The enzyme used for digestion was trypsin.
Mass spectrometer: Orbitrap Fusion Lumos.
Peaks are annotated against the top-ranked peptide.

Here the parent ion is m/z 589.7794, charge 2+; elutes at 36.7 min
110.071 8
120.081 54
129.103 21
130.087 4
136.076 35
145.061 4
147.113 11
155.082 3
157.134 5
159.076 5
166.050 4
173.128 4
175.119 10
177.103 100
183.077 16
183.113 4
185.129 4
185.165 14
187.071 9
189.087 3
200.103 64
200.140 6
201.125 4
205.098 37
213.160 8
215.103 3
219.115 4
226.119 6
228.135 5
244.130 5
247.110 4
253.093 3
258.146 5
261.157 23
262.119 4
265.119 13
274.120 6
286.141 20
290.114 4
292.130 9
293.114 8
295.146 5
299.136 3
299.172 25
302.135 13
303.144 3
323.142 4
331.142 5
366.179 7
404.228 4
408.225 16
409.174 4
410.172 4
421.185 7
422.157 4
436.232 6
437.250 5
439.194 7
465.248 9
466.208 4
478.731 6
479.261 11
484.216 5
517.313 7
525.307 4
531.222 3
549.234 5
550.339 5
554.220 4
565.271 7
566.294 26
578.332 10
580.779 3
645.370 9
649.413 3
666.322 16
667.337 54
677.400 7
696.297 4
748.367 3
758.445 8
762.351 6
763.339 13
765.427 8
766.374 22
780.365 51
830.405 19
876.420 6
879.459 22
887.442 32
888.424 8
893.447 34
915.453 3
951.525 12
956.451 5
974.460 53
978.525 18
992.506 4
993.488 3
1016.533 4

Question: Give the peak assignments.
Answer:
mz,ion
147.113,y1
261.157,y2
408.225,y3
479.261,y4
566.294,y5
667.337,y6
830.405,y7
974.460,y9
205.098,b2
292.130,b3
129.103,y1-18
130.087,y1-17
244.130,y2-17
956.451,y9-18
478.731,y9-18(2+)
274.120,b3-18
331.142,b4-18
177.103,a2
580.779,parent-18(2+)
145.061,internal-SG
159.076,internal-SA
189.087,internal-TS
219.115,internal-AF
247.110,internal-YT-18
262.119,internal-FN
265.119,internal-YT
409.174,internal-SGYT
120.081,imm F
136.076,imm Y

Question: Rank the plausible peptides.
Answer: GFSGYTSAFNK 99%